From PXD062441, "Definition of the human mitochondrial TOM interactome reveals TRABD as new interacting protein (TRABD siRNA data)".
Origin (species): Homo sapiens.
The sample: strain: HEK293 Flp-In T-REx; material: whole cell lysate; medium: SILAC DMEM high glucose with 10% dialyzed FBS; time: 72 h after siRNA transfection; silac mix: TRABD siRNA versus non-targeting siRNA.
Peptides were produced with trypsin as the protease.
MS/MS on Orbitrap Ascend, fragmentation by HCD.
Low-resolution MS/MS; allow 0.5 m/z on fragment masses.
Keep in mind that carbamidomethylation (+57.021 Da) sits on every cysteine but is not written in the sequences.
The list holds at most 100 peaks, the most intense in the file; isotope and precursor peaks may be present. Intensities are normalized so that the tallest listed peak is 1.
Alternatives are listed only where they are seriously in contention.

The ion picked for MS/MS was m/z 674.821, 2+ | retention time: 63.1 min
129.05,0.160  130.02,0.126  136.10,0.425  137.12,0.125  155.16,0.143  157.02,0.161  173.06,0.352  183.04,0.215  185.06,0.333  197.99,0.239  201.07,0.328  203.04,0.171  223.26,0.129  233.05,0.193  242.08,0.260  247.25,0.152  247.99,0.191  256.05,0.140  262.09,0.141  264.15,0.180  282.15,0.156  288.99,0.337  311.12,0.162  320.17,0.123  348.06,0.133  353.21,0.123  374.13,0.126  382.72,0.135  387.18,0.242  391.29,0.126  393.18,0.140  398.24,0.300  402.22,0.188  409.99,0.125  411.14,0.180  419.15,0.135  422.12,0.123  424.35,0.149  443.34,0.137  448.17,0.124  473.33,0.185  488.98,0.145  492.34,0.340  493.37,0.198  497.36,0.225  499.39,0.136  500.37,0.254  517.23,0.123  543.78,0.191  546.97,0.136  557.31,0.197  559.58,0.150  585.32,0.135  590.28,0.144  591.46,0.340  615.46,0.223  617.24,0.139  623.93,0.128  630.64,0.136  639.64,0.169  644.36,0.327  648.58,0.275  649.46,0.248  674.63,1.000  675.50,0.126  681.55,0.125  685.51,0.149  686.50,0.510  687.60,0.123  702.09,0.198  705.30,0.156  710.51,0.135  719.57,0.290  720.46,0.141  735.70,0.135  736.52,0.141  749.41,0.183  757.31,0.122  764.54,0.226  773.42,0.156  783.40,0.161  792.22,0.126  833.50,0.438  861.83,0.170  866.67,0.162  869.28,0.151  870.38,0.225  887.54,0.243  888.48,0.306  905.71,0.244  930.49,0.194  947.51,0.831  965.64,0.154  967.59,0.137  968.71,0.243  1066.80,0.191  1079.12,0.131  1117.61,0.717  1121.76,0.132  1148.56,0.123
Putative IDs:
1) ACGLNFADLMAR(+10.01) [firm]
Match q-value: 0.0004
Protein: Synaptic vesicle membrane protein VAT-1 homolog (VAT1, Q99536)
Location: 85-96
Measured neutral mass: 1347.627 Da
Order taken from the database: A1-C2
Identified fragments: 947.51: y8 | 1117.61: y10 | 686.50: y6 | 833.50: y7 | 288.99: b3 | 185.06: y1 | 500.37: y4 | 387.18: y3 | 615.46: y5 | 402.22: b4 | 559.58: y10(2+) | 256.05: y2 | 374.13: a4 | 687.60: y6 isotope